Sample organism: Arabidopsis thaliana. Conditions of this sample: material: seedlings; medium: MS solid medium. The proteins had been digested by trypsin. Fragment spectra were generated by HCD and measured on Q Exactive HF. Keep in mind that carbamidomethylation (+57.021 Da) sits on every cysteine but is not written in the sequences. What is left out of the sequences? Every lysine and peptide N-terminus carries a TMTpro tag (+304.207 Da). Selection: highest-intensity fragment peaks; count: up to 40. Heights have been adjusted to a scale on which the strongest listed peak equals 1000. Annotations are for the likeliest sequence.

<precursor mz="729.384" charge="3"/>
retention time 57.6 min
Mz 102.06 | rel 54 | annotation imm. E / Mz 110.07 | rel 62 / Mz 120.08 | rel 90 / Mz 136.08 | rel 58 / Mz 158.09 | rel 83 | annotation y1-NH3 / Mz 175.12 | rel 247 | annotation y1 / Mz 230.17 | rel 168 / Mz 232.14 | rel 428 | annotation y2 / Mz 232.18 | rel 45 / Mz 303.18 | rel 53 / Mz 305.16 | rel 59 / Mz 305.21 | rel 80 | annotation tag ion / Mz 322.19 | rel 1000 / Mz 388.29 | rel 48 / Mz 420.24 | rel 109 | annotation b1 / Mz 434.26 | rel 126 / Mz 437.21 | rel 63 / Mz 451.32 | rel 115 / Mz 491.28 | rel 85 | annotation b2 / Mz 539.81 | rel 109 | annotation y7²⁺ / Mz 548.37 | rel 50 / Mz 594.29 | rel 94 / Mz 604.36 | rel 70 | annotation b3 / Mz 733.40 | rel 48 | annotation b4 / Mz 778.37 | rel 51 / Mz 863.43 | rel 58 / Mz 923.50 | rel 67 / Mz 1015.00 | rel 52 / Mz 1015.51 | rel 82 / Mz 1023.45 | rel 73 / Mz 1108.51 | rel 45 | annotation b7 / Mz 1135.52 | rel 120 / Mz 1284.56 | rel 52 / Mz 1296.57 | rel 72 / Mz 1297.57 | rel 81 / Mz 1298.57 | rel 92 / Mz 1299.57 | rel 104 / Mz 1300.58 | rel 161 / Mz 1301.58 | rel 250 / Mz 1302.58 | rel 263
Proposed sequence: DAIEEMN(+0.98)GKELDGR
Probability correct: 0.60
Competing matches: DAIEEMNGKELDGR with an M+1 precursor (prob. 0.20)
The extra dalton could be deamidation or an isotope peak.